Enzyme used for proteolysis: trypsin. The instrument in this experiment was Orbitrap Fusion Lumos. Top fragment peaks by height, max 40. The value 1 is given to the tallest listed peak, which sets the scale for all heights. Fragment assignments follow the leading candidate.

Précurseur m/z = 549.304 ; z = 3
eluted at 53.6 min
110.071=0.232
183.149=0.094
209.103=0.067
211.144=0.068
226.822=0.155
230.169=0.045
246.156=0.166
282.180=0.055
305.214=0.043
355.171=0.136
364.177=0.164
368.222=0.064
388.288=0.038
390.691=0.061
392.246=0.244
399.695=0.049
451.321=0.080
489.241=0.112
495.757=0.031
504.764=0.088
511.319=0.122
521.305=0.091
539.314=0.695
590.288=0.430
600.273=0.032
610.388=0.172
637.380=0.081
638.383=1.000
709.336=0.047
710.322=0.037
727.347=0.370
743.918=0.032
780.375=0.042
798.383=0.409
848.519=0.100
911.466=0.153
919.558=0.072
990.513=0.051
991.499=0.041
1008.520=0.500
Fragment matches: 110.071 imm(H), 183.149 int(PL-28), 209.103 int(AH), 211.144 int(PL), 246.156 y2, 282.180 int(PLA), 305.214 tag ion, 355.171 y6-18^2, 364.177 y6^2, 390.691 y7-18^2, 392.246 b1, 399.695 y7^2, 489.241 y4, 495.757 y9-18^2, 504.764 y9^2, 511.319 a2, 521.305 b2-18, 539.314 b2, 590.288 y5, 610.388 a3, 638.383 b3, 709.336 y6-18, 710.322 y6-17, 727.347 y6, 780.375 y7-18, 798.383 y7, 848.519 b5, 911.466 y8, 919.558 b6, 990.513 y9-18, 991.499 y9-17, 1008.520 y9
Shortlist: {"[TMTpro]-SFVPLAHTNEAR": 0.99}
Mods: a TMTpro tag on the N-terminus | Elemental formula: C67[13C]7H117N19[15N]2O21 | Theoretical neutral mass: 1644.8908 Da | Bonds covered: 9 of 11 | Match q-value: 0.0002 | Observed mass: 1644.890 Da